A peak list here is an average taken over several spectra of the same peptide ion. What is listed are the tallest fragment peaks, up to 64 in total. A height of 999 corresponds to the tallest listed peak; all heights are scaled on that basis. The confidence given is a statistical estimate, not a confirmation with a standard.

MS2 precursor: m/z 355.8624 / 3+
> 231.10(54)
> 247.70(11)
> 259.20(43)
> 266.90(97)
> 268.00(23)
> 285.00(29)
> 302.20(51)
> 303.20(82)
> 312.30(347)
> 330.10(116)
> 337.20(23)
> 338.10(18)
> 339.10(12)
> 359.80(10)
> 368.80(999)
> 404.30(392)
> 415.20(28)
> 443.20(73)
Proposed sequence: E(-18.01)FALEHLPK 99%
Molecular formula: C51H76N12O13
Calculated monoisotopic mass: 1064.5655 Da
Share of listed intensity explained: 90%
Protein: Probable citrate synthase, mitochondrial (cit1, Q10306)
Organism: Schizosaccharomyces pombe
Identified fragments: y5(2+) = 312.30, y6(2+) = 368.80, y7(2+) = 404.30, b2 = 259.20, b3 = 330.10, b4 = 443.20, y5-H2O(2+) = 303.20, a2 = 231.10, a3 = 302.20

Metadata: The specimen is from Schizosaccharomyces pombe. The technique used to fragment the peptides was CID. Low-resolution MS/MS; allow 0.5 m/z on fragment masses.